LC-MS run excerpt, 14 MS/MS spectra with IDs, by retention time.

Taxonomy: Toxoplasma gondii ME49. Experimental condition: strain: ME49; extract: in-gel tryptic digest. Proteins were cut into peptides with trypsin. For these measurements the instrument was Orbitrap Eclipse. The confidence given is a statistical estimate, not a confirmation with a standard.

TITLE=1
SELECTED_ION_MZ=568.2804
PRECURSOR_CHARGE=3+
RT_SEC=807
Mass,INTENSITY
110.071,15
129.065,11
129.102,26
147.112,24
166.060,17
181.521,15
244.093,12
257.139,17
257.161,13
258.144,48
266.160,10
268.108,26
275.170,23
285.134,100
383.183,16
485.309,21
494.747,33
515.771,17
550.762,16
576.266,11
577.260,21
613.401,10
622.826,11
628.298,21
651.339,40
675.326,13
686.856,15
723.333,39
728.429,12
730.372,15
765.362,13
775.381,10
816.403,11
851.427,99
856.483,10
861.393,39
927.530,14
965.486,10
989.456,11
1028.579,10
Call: AGDSAGSETAQDKPLQK 99%
Fragment matches:
  129.065 b2
  129.102 y1-H2O
  147.112 y1
  244.093 b3
  257.161 y2-H2O
  258.144 y2-NH3
  275.170 y2
  485.309 y4
  613.401 y5
  622.826 y11²⁺
  651.339 y12²⁺
  686.856 y13²⁺
  728.429 y6
  730.372 y14²⁺
  816.403 y16²⁺
  856.483 y7
  927.530 y8
  1028.579 y9

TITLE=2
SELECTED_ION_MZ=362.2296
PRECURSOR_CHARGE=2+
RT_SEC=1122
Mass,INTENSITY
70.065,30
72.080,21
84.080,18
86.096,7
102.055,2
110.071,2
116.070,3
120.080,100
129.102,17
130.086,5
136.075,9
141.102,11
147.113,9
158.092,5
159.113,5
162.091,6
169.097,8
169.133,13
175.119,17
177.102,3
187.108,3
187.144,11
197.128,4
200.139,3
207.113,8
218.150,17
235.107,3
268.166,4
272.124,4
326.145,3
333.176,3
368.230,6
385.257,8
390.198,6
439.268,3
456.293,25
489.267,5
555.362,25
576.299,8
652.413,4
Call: APVAPIR 99%
Fragment matches:
  70.065 P immonium
  72.080 V immonium
  86.096 L/I immonium
  141.102 a2
  158.092 y1-NH3
  169.097 b2
  175.119 y1
  268.166 b3
  368.230 y3-NH3
  385.257 y3
  439.268 y4-NH3
  456.293 y4
  555.362 y5
  652.413 y6

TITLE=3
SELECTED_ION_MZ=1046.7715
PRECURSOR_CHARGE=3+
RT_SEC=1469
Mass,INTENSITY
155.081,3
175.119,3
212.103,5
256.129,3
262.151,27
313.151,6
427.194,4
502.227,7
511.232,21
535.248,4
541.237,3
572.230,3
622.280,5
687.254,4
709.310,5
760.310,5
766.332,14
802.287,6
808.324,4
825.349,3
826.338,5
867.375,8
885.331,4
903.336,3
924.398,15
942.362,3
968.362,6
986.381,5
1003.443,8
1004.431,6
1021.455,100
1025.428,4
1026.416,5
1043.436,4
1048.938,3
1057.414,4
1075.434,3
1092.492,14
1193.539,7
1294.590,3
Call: EAPNTNNSGGTPTGGGSDDDTTAPGTGSSGTDSR 90%
Fragment matches:
  155.081 internal PG
  175.119 y1
  212.103 internal PN
  256.129 internal GTP
  262.151 y2
  313.151 internal PNT
  427.194 internal PNTN
  502.227 y11-H2O²⁺
  511.232 y11²⁺
  535.248 y5
  541.237 internal PNTNN
  622.280 y6
  709.310 y7
  766.332 y8
  867.375 y9
  924.398 y10
  1003.443 y11-H2O
  1004.431 y11-NH3
  1021.455 y11
  1025.428 b11-H2O
  1026.416 b11-NH3
  1043.436 b11
  1092.492 y12
  1193.539 y13
  1294.590 y14

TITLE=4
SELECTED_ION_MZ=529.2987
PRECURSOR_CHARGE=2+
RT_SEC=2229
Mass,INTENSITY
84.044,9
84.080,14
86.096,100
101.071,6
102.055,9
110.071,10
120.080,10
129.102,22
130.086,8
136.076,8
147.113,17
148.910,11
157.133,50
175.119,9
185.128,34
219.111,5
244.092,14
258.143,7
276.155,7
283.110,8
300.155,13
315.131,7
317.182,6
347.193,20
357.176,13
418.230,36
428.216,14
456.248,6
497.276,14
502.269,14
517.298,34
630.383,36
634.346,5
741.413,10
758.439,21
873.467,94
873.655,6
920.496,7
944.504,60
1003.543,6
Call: LADQLVAAEK 99%
Fragment matches:
  84.044 E-H2O immonium
  84.080 K-NH3 immonium
  86.096 L/I immonium
  101.071 Q immonium
  102.055 E immonium
  129.102 y1-H2O
  130.086 y1-NH3
  147.113 y1
  157.133 a2
  185.128 b2
  244.092 internal DQ
  258.143 y2-H2O
  276.155 y2
  300.155 b3
  315.131 internal ADQ
  347.193 y3
  357.176 internal DQL
  418.230 y4
  428.216 b4
  456.248 internal DQLV
  517.298 y5
  630.383 y6
  741.413 y7-NH3
  758.439 y7
  873.467 y8
  944.504 y9

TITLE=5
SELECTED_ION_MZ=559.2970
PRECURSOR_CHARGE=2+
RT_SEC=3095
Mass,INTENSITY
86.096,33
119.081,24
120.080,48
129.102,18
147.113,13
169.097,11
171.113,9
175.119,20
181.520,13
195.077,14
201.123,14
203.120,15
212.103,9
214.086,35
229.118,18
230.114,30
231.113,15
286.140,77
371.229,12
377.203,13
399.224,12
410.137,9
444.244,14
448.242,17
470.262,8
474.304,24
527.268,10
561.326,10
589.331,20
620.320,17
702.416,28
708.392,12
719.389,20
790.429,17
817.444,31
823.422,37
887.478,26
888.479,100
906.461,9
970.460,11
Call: VMPAVATLC(+57.02)R 99%
Fragment matches:
  86.096 L/I immonium
  175.119 y1
  203.120 a2
  231.113 b2
  444.244 y8²⁺
  448.242 y3
  620.320 y5
  719.389 y6
  790.429 y7
  887.478 y8
Another precursor seems to contribute: FM(+15.99)DFIATEK/2 at m/z 559.26, with y1 147.113, y3 377.203, b3 410.137, y5 561.326, y6 708.392, y7 823.422, y8 970.460

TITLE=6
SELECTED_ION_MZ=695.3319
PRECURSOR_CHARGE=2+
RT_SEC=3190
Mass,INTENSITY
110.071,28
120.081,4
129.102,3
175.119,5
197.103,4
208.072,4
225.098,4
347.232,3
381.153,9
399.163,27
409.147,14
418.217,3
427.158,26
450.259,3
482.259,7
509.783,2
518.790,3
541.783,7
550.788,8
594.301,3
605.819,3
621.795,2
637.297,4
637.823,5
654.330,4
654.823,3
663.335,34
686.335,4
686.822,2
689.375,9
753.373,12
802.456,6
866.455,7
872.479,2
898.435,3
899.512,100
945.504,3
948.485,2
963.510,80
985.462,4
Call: DSSHPLGGLM(+15.99)GFR 99%
Fragment matches:
  110.071 H immonium
  120.081 F immonium
  175.119 y1
  197.103 internal SH-CO
  225.098 internal SH
  399.163 a4
  409.147 b4-H2O
  427.158 b4
  450.259 y9-CH4SO²⁺
  482.259 y9²⁺
  518.790 y10-CH4SO²⁺
  550.788 y10²⁺
  594.301 y11²⁺
  605.819 y12-CH4SO²⁺
  637.297 b6
  637.823 y12²⁺
  663.335 prec-CH4SO²⁺
  686.335 prec-H2O²⁺
  686.822 prec-NH3²⁺
  689.375 y7-CH4SO
  753.373 y7
  802.456 y8-CH4SO
  866.455 y8
  899.512 y9-CH4SO
  963.510 y9

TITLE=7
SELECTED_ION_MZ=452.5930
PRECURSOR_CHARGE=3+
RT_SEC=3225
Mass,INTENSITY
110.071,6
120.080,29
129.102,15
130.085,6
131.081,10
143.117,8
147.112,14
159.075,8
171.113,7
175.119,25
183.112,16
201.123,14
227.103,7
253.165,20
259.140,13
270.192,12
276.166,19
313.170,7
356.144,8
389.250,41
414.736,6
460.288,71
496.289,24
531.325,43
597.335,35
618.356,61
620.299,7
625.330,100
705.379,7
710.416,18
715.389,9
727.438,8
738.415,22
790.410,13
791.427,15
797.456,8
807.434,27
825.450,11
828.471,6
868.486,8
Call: IRPEELSAALTR 99%
Fragment matches:
  131.081 internal SA-CO
  159.075 internal SA
  175.119 y1
  183.112 internal LS-H2O
  201.123 internal LS
  227.103 internal PE
  253.165 b2-NH3
  259.140 y2-NH3
  270.192 b2
  276.166 y2
  313.170 b5²⁺
  356.144 internal PEE
  389.250 y3
  460.288 y4
  496.289 b4
  531.325 y5
  597.335 a5
  618.356 y6
  625.330 b5
  710.416 a6
  738.415 b6
  797.456 a7
  807.434 b7-H2O
  825.450 b7

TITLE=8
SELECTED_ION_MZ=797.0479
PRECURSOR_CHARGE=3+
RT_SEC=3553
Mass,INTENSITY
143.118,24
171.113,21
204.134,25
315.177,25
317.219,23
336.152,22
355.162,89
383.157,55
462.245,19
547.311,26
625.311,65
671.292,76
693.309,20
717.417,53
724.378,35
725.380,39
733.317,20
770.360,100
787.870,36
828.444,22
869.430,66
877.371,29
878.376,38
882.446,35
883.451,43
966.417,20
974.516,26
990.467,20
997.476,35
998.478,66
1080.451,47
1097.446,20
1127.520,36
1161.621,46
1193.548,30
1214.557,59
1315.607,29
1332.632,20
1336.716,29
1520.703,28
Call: HGQYANVVSTNDEEQGLTELGK 90%
Fragment matches:
  204.134 y2
  317.219 y3
  336.152 b6²⁺
  547.311 y5
  671.292 b6
  717.417 y7
  770.360 b7
  828.444 y8-NH3
  869.430 b8
  974.516 y9
  1315.607 y12-NH3
  1332.632 y12
  1520.703 y14

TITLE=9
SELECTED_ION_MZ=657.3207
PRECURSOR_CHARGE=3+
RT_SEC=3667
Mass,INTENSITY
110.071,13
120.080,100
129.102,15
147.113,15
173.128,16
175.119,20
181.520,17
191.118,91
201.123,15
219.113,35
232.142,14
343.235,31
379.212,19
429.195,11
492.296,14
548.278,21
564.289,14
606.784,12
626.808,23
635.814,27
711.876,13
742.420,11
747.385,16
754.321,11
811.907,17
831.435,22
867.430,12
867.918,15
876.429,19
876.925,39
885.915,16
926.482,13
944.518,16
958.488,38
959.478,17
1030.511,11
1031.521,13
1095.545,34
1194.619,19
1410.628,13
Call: AFEEADIVHSEGEVNPVK 99%
Fragment matches:
  110.071 H immonium
  120.080 F immonium
  129.102 y1-H2O
  147.113 y1
  191.118 a2
  219.113 b2
  343.235 y3
  548.278 y10²⁺
  711.876 y13²⁺
  742.420 y7
  747.385 y14²⁺
  811.907 y15²⁺
  867.430 y16-H2O²⁺
  867.918 y16-NH3²⁺
  876.429 y16²⁺
  876.925 y16²⁺+i
  958.488 y9
  1095.545 y10
  1194.619 y11

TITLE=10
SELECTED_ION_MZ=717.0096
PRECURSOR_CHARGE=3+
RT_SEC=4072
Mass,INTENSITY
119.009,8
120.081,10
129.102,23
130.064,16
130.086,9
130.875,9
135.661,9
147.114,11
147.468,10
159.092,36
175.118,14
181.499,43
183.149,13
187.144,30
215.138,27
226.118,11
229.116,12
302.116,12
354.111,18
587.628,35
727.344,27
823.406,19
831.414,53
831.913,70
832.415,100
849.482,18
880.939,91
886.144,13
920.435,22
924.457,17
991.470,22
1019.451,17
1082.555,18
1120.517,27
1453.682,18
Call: WDSPPISDESADGFKAEVAK 90%
Fragment matches:
  120.081 F immonium
  129.102 y1-H2O
  130.086 y1-NH3
  147.114 y1
  159.092 W immonium
  302.116 b2
  587.628 y17³⁺
  727.344 y14²⁺
  823.406 y16-H2O²⁺
  832.415 y16²⁺
  849.482 y8
  880.939 y17²⁺
  924.457 y18²⁺
  1453.682 y14

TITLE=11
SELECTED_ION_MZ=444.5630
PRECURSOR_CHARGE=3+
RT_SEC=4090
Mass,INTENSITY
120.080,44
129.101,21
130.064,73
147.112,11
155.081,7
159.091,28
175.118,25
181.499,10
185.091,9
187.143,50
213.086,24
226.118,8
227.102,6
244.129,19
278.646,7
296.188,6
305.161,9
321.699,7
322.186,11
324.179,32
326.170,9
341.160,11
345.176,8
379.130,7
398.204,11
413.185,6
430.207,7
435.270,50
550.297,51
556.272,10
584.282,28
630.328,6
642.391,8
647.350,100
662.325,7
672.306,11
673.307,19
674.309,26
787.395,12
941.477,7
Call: KDPGWTPDLFR 99%
Fragment matches:
  120.080 F immonium
  155.081 internal PG
  159.091 W immonium
  175.118 y1
  185.091 internal DP-CO
  213.086 internal DP
  226.118 b2-H2O
  227.102 b2-NH3
  244.129 b2
  305.161 y2-NH3
  322.186 y2
  324.179 y5²⁺
  326.170 internal PDL
  341.160 internal PGW
  398.204 b4
  435.270 y3
  550.297 y4
  584.282 b5
  630.328 y5-NH3
  647.350 y5

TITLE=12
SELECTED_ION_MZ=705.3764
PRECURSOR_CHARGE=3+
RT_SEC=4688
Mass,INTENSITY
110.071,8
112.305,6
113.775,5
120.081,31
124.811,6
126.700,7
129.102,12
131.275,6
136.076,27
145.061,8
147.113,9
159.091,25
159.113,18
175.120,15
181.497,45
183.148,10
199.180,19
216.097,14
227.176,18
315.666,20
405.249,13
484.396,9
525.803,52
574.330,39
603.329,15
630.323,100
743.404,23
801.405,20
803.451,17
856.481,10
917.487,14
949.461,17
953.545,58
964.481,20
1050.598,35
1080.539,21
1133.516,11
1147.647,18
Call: LLASASSSYSPPPLLPSSPSR 90%
Fragment matches:
  136.076 Y immonium
  175.120 y1
  199.180 a2
  227.176 b2
  315.666 y6²⁺
  405.249 internal PPPL
  525.803 y10²⁺
  574.330 y11²⁺
  630.323 y6
  743.404 y7
  949.461 b10-H2O
  953.545 y9
  1050.598 y10
  1147.647 y11

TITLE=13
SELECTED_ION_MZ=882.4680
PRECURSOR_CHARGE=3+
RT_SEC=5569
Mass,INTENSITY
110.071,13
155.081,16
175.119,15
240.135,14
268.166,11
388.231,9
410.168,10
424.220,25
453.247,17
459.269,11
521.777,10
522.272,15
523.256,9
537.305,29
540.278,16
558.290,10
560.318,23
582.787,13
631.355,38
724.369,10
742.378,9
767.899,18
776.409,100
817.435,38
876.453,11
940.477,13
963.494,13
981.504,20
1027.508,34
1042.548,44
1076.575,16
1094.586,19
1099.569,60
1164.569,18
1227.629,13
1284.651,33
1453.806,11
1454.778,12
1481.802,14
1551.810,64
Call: QGTASLPSPAAIPGLGQGPQWATAAAAR 99%
Fragment matches:
  155.081 internal PG
  175.119 y1
  240.135 internal PAA
  268.166 internal IPG
  388.231 y4
  424.220 internal PSPAA
  453.247 internal PGLGQ
  459.269 y5
  521.777 y10²⁺
  537.305 internal PSPAAI
  540.278 b6-H2O
  558.290 b6
  560.318 y6
  631.355 y7
  724.369 b8-H2O
  742.378 b8
  767.899 y16-NH3²⁺
  776.409 y16²⁺
  817.435 y8
  963.494 b11-H2O
  981.504 b11
  1042.548 y10
  1076.575 b12-H2O
  1094.586 b12
  1099.569 y11
  1227.629 y12
  1284.651 y13
  1551.810 y16
Another precursor seems to contribute: LSSTNVRPALEEALHSTC(+57.02)FFLPR/3 at m/z 882.46, with y7 940.477, y8 1027.508, y9 1164.569, b14 1481.802

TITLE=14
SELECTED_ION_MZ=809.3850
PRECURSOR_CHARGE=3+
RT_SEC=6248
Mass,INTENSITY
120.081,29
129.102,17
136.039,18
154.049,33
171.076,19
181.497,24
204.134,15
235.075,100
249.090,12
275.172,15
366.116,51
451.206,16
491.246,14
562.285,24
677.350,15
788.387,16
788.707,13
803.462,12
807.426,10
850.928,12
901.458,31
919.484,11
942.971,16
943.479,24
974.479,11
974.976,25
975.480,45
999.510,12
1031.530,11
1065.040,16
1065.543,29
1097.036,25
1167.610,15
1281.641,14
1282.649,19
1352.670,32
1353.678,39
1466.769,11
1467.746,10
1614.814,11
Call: SM(+15.99)MIM(+15.99)TSFIADTFDKIASEAGK 95%
Fragment matches:
  120.081 F immonium
  129.102 y1-H2O
  171.076 b2-CH4SO
  204.134 y2
  235.075 b2
  249.090 internal M(+15.99)T
  275.172 y3
  366.116 b3
  491.246 y5
  562.285 y6
  803.462 y8
  901.458 y9-NH3
  974.479 y18²⁺
  974.976 y18²⁺+i
  975.480 y18²⁺+2i
  1065.543 y10
  1281.641 y12
  1282.649 y12+i
  1352.670 y13
  1353.678 y13+i